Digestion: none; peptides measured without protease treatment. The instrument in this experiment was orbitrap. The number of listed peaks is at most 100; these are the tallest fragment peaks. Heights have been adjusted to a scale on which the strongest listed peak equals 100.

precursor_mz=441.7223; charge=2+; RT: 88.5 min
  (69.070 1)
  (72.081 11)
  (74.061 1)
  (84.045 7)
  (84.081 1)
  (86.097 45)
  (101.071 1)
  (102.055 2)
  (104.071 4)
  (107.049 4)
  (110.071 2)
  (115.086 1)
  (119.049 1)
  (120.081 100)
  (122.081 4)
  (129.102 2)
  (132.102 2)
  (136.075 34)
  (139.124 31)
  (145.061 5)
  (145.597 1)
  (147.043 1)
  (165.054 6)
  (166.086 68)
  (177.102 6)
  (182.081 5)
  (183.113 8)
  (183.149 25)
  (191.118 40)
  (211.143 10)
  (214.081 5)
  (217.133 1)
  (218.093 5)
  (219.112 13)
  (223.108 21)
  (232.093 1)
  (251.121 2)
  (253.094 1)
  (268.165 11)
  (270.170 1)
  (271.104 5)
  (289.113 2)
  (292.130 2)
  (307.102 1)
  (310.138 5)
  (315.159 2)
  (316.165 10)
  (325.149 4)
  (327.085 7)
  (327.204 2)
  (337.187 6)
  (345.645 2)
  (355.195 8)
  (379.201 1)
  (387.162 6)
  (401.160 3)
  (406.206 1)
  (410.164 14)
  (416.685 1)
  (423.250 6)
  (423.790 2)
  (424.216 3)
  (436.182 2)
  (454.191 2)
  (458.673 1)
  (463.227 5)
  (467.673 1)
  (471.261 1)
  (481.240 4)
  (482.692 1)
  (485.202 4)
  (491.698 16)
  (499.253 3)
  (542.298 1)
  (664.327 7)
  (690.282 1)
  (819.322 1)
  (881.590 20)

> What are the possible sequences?
AFPIGSSGF
Posterior probability: 99%

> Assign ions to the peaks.
86.097 [imm(L/I)] | 120.081 [imm(F)] | 145.061 [int. GS] | 166.086 [y1] | 183.149 [int. PI-CO] | 191.118 [a2] | 211.143 [int. PI] | 214.081 [int. GSS-H2O] | 219.112 [b2] | 223.108 [y2] | 232.093 [int. GSS] | 268.165 [int. PIG] | 289.113 [int. GSSG] | 292.130 [y3-H2O] | 310.138 [y3] | 316.165 [b3] | 355.195 [int. PIGS] | 436.182 [y5-H2O] | 454.191 [y5] | 499.253 [int. PIGSSG] | 664.327 [y7]

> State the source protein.
Nuclear pore complex protein Nup153 (NUP153, P49790), residues 155 to 163.

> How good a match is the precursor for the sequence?
Since the calculated m/z is 441.7214, the error works out to +2.0 ppm.

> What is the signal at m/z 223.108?
You are looking at y2 at m/z 223.108, which corresponds to the last 2 residues (GF), charge 1+.